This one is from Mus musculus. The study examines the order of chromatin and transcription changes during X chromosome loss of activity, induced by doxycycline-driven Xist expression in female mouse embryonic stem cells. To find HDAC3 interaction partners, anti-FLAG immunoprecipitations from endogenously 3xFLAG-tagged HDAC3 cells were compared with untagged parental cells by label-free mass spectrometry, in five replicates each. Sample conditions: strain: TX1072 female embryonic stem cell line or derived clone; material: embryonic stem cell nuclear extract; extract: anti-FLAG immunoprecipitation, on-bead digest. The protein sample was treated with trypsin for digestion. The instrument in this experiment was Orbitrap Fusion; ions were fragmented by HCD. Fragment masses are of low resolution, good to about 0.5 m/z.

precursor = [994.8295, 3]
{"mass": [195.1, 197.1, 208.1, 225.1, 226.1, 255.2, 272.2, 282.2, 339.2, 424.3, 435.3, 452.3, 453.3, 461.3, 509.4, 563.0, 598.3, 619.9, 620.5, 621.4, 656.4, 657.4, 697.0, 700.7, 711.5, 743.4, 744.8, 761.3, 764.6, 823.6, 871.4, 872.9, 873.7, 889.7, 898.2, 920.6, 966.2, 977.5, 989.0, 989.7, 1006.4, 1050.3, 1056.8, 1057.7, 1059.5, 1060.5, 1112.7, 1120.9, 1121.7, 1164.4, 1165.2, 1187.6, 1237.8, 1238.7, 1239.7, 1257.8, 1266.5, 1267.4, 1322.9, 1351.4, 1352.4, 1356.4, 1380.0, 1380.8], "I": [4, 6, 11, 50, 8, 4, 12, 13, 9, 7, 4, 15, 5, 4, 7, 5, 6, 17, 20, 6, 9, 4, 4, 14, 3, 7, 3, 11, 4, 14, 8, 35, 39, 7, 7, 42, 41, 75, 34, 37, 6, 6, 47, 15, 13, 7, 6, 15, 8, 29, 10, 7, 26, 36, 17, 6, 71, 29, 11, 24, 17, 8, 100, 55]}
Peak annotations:
272.2  y2 +PR
435.3  y3 +Y
598.3  y4 +Y
711.5  y5 +I
1059.5  y9
1187.6  y10 +Q
1056.8  y19(2+)
1120.9  y20(2+) +K
1164.4  y21(2+) +S
1237.8  y22(2+) +F
1266.5  y23(2+) +G
1322.9  y24(2+) +L
1351.4  y25(2+) +G
1380.0  y26(2+) +G
920.6  y26(3+)
966.2  y27(3+) +H
225.1  b2 +SH
282.2  b3 +G
339.2  b4 +G
452.3  b5 +L
509.4  b6 +G
656.4  b7 +F
743.4  b8 +S
871.4  b9 +K
563.0  b11(2+) +PR
761.3  b15(2+)
1006.4  b20(2+)
1356.4  b26(2+)
889.7  b18-18(2+)
197.1  a2
424.3  a5
989.0  p-18(3+)
453.3  b5 M+1
657.4  b7 M+1
1060.5  y9 M+1
Peptide: SHGGLGFSKPRPVAESSTQSSSSIYYPR
Assignment confidence: 0.99
Formula: C130H200N38O43 | Theoretical neutral mass: 2981.4631 Da | Precursor mass error: +1.2 ppm | Intensity explained: 57% | Precursor neutral mass: 2981.467 Da | Order not fixed by the main ion series: P10-R11, P12-E15, S16-T18, P27-R28